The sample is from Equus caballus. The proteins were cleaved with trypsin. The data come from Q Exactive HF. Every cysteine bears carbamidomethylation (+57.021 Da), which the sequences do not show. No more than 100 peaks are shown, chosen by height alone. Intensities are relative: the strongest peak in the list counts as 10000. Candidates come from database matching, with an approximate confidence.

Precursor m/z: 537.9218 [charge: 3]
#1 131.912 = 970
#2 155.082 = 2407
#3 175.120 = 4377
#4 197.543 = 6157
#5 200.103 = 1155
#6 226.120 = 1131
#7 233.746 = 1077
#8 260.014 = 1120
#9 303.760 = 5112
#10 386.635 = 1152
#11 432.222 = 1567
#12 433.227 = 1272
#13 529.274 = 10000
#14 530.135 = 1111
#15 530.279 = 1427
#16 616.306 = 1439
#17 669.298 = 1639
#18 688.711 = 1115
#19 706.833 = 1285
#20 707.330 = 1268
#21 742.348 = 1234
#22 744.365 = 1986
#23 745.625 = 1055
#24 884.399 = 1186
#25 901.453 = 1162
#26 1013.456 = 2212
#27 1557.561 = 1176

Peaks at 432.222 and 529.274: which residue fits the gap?
Measured gap 97.052 versus residue mass 97.053: a match to proline (P).

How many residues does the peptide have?
17 residues in total.

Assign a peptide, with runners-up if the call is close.
AGAGGERPGDQSPGAER (confidence 99%)

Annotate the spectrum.
int(PG): 155.082
y1: 175.120
b3: 200.103
int(PGA): 226.120
y4: 432.222
y5: 529.274
y5 M+1: 530.279
y6: 616.306
y14 2+: 706.833
y14 2+ M+1: 707.330
y15 2+: 742.348
y7: 744.365

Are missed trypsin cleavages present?
No, none.